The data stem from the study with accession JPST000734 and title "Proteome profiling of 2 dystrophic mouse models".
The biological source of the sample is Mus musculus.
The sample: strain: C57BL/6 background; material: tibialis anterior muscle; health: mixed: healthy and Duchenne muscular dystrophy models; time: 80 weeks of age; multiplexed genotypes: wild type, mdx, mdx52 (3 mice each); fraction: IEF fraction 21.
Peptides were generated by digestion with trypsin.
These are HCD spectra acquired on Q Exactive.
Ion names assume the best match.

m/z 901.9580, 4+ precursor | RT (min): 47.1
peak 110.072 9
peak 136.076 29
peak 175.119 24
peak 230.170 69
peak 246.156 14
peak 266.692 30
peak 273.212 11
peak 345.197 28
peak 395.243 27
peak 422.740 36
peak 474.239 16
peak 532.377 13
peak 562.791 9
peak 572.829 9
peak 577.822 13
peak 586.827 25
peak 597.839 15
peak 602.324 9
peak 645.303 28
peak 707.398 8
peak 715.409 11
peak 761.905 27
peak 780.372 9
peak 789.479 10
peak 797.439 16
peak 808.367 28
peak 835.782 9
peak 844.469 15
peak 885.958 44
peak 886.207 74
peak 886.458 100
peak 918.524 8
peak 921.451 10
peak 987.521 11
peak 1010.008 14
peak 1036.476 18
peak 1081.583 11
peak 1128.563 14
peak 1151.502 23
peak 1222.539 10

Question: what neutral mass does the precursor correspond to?
That works out to 3603.803 Da: (m/z − 1.00728) × 4.

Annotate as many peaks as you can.
175.119: y1; 532.377: y2; 266.692: y2++; 789.479: y5; 395.243: y5++; 918.524: y6; 1081.583: y7; 597.839: y8++; 761.905: y11++; 345.197: b1; 474.239: b2; 645.303: b4; 808.367: b5; 921.451: b6; 1036.476: b7; 1151.502: b8; 1222.539: b9; 780.372: a5; 885.958: precursor-CH4SO++++; 136.076: immonium Y; 230.170: tag ion; 886.207: precursor-CH4SO++++ isotope; 886.458: precursor-CH4SO++++ 2nd isotope

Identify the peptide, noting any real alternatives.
{"[TMT6plex]-DEGNYLDDALM[Oxidation]K[TMT6plex]QDAQELYEAGEK[TMT6plex]R": "99%"}

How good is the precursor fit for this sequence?
The theoretical m/z is 901.9566, which gives an error of +1.6 ppm.